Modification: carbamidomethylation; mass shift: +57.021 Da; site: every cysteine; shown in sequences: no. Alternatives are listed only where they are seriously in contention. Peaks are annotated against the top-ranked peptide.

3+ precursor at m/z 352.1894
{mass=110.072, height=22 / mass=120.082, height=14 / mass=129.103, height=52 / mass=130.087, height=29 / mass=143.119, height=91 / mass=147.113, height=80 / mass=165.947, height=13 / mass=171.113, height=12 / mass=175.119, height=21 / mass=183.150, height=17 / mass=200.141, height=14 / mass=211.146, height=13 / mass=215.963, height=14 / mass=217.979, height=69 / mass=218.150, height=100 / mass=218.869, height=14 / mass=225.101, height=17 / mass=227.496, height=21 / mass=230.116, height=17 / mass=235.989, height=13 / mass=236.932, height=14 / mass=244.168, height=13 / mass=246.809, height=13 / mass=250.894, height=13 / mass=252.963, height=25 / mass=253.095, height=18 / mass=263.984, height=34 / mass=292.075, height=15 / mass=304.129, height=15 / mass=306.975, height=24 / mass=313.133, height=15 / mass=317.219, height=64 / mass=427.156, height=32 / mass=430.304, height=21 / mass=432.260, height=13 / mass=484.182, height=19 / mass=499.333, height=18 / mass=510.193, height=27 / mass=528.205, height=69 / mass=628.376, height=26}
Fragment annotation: Imm-H at 110.07, y1-H2O at 129.10, y1-NH3 at 130.09, VA-CO internal at 143.12, y1 at 147.11, VA internal at 171.11, PI-CO internal at 183.15, y2-H2O at 200.14, PI internal at 211.15, y2 at 218.15, HD internal at 253.10, b6-H2O++ at 304.13, b6++ at 313.13, y3 at 317.22, b4 at 427.16, y4 at 430.30, b5-H2O at 510.19, b5 at 528.21
Proposed peptides:
1. SSHDTPIVAK - 99%
Modified residues: none | Precursor mass error: +0.8 ppm | Intensity explained: 61% | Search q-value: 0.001

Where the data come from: Protease used: trypsin. MS instrument: Q Exactive HF | fragmentation: HCD.